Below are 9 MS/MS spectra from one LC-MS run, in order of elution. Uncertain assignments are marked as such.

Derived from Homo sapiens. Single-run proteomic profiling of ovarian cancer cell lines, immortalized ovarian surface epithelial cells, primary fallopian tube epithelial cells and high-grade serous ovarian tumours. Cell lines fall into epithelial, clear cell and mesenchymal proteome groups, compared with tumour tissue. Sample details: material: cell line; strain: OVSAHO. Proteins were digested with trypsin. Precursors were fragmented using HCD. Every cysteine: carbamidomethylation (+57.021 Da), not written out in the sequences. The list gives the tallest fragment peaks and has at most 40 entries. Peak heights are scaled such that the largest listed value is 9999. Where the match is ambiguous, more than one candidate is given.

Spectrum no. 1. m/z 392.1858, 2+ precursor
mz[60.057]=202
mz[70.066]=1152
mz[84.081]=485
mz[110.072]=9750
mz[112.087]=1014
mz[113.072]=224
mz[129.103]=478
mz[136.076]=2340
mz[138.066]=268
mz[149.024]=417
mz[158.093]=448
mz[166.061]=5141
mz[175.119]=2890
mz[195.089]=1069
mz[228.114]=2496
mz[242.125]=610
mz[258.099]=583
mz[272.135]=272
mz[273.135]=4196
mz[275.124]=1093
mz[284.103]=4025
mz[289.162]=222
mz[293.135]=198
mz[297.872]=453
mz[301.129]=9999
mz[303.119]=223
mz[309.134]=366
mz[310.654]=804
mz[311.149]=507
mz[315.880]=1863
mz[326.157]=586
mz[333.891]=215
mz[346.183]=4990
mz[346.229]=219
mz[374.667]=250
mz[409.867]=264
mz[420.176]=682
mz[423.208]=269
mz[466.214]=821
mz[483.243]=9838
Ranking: {"YHHGNR": "99%"}
Molecular formula: C33H46N14O9 | Matched intensity: 71% | Bonds covered: 5 of 5 | Protein: Prolyl 4-hydroxylase subunit alpha-2 (P4HA2, O15460) | Order not shown by the fragments: none
Annotated peaks: {"imm(H)": 110.072, "imm(R-NH3)": 112.087, "imm(Y)": 136.076, "y1-NH3": 158.093, "y1": 175.119, "int(HG)": 195.089, "y4^2": 242.125, "y2-NH3": 272.135, "a2": 273.135, "int(HH)": 275.124, "y2": 289.162, "b2": 301.129, "y5^2": 310.654, "y3": 346.183, "b3-H2O": 420.176, "y4-NH3": 466.214, "y4": 483.243}

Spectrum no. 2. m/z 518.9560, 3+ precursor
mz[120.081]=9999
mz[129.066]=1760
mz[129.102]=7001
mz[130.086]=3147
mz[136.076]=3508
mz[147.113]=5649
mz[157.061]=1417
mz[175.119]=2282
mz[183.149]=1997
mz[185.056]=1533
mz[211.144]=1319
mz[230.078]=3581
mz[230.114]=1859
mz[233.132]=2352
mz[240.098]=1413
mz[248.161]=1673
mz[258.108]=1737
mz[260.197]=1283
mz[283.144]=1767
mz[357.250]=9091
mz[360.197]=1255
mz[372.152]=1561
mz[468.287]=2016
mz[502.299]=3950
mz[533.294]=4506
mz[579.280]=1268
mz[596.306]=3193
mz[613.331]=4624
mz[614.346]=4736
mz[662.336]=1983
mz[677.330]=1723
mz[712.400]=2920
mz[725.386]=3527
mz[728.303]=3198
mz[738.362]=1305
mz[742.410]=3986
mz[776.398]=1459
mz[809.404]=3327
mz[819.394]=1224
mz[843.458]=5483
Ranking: {"KLNEQVTQEQPLK": "99%"}
Molecular formula: C67H115N19O23 | Matched intensity: 55% | Bonds covered: 7 of 12 | Protein: Protein RRP5 homolog (PDCD11, Q14690) | Order not shown by the fragments: K1-Q5, E9-Q10
Annotated peaks: {"y1-H2O": 129.102, "y1-NH3": 130.086, "y1": 147.113, "int(PL-CO)": 183.149, "int(PL)": 211.144, "int(TQ)": 230.114, "int(EQ-H2O)": 240.098, "int(EQ)": 258.108, "y2": 260.197, "y3": 357.250, "int(NEQ)": 372.152, "y4-NH3": 468.287, "b5-NH3": 596.306, "b5": 613.331, "y5": 614.346, "b6": 712.400, "y6-NH3": 725.386, "y6": 742.410, "y7": 843.458}

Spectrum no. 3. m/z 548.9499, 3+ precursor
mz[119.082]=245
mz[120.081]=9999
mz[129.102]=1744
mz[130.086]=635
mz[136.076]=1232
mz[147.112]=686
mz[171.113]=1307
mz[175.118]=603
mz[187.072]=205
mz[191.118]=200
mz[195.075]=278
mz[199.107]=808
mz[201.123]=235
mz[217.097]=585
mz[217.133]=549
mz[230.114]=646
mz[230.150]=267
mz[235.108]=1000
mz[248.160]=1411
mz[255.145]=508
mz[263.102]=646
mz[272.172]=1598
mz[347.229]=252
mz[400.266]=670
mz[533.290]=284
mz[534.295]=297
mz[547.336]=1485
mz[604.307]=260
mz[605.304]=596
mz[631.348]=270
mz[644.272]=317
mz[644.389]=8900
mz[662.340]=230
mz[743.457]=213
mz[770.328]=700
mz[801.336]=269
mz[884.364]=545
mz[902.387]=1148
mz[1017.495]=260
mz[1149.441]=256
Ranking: {"TPTQTN[Deamidated]GSNVPFKPR": "80%", "TPTQTNGSN[Deamidated]VPFKPR": "10%", "TPTQ[Deamidated]TNGSNVPFKPR": "10%"}
The peaks do not settle the modification site.
Protein: General transcription factor II-I (GTF2I, P78347)
Annotated peaks (first sequence): {"imm(F)": 120.081, "a2": 171.113, "y1": 175.118, "b2": 199.107, "int(TQ)": 230.114, "y2-NH3": 255.145, "y2": 272.172, "y3": 400.266, "y4": 547.336, "y5": 644.389, "y6": 743.457, "b8-H2O": 770.328, "b9": 902.387}

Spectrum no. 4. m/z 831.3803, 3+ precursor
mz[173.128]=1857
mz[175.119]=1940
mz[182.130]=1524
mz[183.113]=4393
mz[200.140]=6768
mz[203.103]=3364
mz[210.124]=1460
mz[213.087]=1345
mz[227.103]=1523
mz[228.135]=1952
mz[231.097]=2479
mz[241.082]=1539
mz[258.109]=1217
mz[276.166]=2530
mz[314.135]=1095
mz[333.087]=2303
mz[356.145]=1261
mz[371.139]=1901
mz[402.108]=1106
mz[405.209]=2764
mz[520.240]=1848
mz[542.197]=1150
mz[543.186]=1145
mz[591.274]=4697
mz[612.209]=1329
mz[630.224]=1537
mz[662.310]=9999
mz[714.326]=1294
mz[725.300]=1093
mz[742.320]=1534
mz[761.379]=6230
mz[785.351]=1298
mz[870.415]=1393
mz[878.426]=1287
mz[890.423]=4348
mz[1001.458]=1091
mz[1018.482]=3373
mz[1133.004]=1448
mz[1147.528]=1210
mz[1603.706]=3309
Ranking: {"QVCGDSIKPEETEQEVAADETR at M+1": "90%"}
Molecular formula: C100H163N29O43S | Matched intensity: 78% | Bonds covered: 12 of 21 | Protein: Target of EGR1 protein 1 (TOE1, Q96GM8) | Order not shown by the fragments: Q1-V2, C3-K8, P9-T12
Annotated peaks: {"y1": 175.119, "a2": 200.140, "int(ET-CO)": 203.103, "b2-H2O": 210.124, "int(ET-H2O)": 213.087, "int(PE)": 227.103, "b2": 228.135, "int(ET)": 231.097, "int(EQ)": 258.109, "y2": 276.166, "int(CGD)": 333.087, "int(PEE)": 356.145, "b3-NH3": 371.139, "y3": 405.209, "y4": 520.240, "b5-NH3": 543.186, "y5": 591.274, "b6-NH3": 630.224, "y6": 662.310, "b7-H2O": 742.320, "y7": 761.379, "b8-H2O": 870.415, "y8": 890.423, "y9-NH3": 1001.458, "y9": 1018.482, "y10": 1147.528, "y14": 1603.706}

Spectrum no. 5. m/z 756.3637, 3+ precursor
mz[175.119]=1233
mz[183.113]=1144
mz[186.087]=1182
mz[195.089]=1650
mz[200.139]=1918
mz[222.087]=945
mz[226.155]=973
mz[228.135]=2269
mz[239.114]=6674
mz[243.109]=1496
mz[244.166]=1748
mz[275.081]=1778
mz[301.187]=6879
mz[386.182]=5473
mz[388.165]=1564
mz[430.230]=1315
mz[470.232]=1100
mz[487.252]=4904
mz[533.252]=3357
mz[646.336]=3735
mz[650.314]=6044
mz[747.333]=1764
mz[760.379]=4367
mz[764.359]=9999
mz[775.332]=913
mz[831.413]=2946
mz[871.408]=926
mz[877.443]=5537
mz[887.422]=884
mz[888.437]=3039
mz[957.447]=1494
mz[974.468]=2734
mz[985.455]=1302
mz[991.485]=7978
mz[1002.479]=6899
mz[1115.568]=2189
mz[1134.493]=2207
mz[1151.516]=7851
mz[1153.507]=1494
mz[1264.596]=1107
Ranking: {"THFFLNAGNLCNLNYGEGPK at M+1": "90%"}
Molecular formula: C101H148N28O30S | Matched intensity: 91% | Bonds covered: 17 of 19 | Protein: Sorting and assembly machinery component 50 homolog (SAMM50, Q9Y512) | Order not shown by the fragments: T1-H2, P19-K20
Annotated peaks: {"int(NA)": 186.087, "int(LN-CO)": 200.139, "y2-H2O": 226.155, "int(LN)": 228.135, "b2": 239.114, "int(NAG)": 243.109, "y2": 244.166, "int(CN)": 275.081, "y3": 301.187, "b3": 386.182, "int(NLC)": 388.165, "y4": 430.230, "y5": 487.252, "b4": 533.252, "b5": 646.336, "y6": 650.314, "y7-NH3": 747.333, "b6": 760.379, "y7": 764.359, "b7": 831.413, "b8-NH3": 871.408, "y8": 877.443, "b8": 888.437, "y9-NH3": 974.468, "b9-NH3": 985.455, "y9": 991.485, "b9": 1002.479, "b10": 1115.568, "y10-NH3": 1134.493, "y10": 1151.516, "y11": 1264.596}

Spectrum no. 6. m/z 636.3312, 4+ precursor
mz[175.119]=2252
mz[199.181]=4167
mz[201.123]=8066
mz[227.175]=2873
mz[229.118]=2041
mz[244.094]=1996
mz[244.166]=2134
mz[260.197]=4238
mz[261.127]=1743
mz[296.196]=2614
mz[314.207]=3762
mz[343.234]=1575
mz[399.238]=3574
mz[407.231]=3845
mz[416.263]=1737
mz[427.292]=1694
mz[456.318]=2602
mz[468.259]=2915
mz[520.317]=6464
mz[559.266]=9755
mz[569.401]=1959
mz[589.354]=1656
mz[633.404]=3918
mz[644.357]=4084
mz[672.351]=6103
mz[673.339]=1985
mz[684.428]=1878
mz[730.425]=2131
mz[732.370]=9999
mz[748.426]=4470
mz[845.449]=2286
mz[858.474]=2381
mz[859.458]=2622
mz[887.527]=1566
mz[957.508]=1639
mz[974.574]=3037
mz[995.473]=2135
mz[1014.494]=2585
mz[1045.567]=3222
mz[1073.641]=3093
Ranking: {"RIECLPTSGHLSSLDQDLLM[Oxidation]LK": "90%"}
Molecular formula: C108H184N30O36S2 | Matched intensity: 48% | Bonds covered: 9 of 21 | Protein: Oxysterol-binding protein-related protein 11 (OSBPL11, Q9BXB4) | Order not shown by the fragments: R1-E3, P6-G9, H10-Q16, L21-K22
Annotated peaks: {"y2": 260.197, "y3-CH4SO": 343.234, "b3": 399.238, "y3": 407.231, "y4-CH4SO": 456.318, "y4": 520.317, "b4": 559.266, "y5-CH4SO": 569.401, "y5": 633.404, "a5": 644.357, "b5": 672.351, "y6-CH4SO": 684.428, "y6-H2O": 730.425, "y6": 748.426, "y7-H2O": 858.474, "y7-NH3": 859.458, "b9": 1014.494}

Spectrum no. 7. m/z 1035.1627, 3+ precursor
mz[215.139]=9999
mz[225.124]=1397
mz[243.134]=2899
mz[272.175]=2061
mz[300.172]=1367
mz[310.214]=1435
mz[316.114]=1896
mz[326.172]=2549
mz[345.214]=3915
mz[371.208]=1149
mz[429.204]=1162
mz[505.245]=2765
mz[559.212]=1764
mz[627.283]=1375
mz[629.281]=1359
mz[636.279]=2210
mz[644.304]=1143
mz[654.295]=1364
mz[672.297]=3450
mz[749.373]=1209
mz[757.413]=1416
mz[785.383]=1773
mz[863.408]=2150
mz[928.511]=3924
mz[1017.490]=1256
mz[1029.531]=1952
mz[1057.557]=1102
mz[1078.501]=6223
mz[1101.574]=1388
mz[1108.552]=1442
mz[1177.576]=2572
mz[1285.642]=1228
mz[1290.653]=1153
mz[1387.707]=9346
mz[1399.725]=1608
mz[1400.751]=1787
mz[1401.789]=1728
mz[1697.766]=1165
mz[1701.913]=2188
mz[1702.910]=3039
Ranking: {"EITSDTMEQSIHETIPLVSQNIMCPTK at M+1": "80%", "EITSDTMEQ[Deamidated]SIHETIPLVSQNIMCPTK": "10%"}
A deamidated peptide is hard to tell from a heavier isotope of the unmodified one.
Protein: Protein ELYS (AHCTF1, Q8WYP5)
Annotated peaks (first sequence): {"a2": 215.139, "b2-H2O": 225.124, "b2": 243.134, "int(PLV)": 310.214, "b3-H2O": 326.172, "y3": 345.214, "y4": 505.245, "b6-H2O": 629.281, "y5": 636.279, "y6": 749.373, "y7": 863.408, "y9": 1078.501, "y10": 1177.576, "y11": 1290.653, "y12": 1387.707, "b15-H2O": 1697.766}

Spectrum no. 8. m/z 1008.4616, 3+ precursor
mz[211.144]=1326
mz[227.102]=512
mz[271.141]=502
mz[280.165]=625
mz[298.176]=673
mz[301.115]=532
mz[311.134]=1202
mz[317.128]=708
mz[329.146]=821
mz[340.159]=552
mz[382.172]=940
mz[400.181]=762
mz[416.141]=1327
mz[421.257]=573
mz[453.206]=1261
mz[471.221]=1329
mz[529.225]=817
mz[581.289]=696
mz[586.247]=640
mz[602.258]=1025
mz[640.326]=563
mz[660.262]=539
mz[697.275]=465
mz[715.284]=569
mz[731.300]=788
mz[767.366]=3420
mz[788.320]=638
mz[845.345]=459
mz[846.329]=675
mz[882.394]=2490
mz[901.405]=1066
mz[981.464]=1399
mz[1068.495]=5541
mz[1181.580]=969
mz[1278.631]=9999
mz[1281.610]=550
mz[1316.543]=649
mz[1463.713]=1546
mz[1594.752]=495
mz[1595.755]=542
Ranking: {"EAQAAMEGLN[Deamidated]GQDLMGQPISVDWCFVR": "90%", "EAQAAMEGLNGQ[Deamidated]DLMGQPISVDWCFVR": "5%"}
The peaks do not settle the modification site.
Molecular formula: C129H199N35O43S3 | Matched intensity: 87% | Bonds covered: 18 of 26 | Protein: RNA-binding protein 8A (RBM8A, Q9Y5S9) | Order not shown by the fragments: E1-Q3, N10-D13, G16-Q17, F25-R27
Annotated peaks (first sequence): {"int(PI)": 211.144, "int(AQA)": 271.141, "int(PIS-H2O)": 280.165, "int(PIS)": 298.176, "int(N[Deamidated]GQ)": 301.115, "b3-H2O": 311.134, "int(MGQ)": 317.128, "b3": 329.146, "b4-H2O": 382.172, "b4": 400.181, "int(N[Deamidated]GQD)": 416.141, "y3": 421.257, "b5-H2O": 453.206, "b5": 471.221, "y4": 581.289, "b6": 602.258, "b7": 731.300, "y5": 767.366, "b8": 788.320, "y6": 882.394, "b9": 901.405, "y7": 981.464, "y8": 1068.495, "y9": 1181.580, "y10": 1278.631, "b13": 1316.543, "y12": 1463.713, "y13": 1594.752, "y13 isotope": 1595.755}

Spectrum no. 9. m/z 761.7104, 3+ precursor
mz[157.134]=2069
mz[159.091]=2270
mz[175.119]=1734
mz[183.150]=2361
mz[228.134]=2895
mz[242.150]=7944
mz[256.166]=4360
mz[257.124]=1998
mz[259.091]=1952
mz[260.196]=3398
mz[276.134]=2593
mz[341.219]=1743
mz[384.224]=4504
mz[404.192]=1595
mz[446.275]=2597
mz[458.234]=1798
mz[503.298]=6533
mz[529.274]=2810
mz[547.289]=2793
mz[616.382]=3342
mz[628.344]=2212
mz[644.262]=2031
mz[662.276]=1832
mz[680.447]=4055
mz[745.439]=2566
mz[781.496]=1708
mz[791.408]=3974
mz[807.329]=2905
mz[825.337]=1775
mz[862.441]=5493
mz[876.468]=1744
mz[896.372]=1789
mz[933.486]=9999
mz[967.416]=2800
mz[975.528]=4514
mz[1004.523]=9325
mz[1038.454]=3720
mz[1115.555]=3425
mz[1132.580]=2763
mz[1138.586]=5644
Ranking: {"EEFQQYAAALQAGMEIGWLK": "99%"}
Molecular formula: C104H155N25O31S | Matched intensity: 64% | Bonds covered: 14 of 19 | Protein: Quinone oxidoreductase (CRYZ, Q08257) | Order not shown by the fragments: F3-Q5, M14-E15, L19-K20
Annotated peaks: {"imm(W)": 159.091, "int(LQ)": 242.150, "int(AAL)": 256.166, "int(QQ)": 257.124, "b2": 259.091, "y2": 260.196, "int(FQ)": 276.134, "int(AALQ)": 384.224, "int(FQQ)": 404.192, "y3": 446.275, "y4": 503.298, "y5": 616.382, "b5-H2O": 644.262, "b5": 662.276, "b6-H2O": 807.329, "b6": 825.337, "y7": 876.468, "b7": 896.372, "y8": 933.486, "b8": 967.416, "y9": 1004.523, "b9": 1038.454, "y10-NH3": 1115.555, "y10": 1132.580}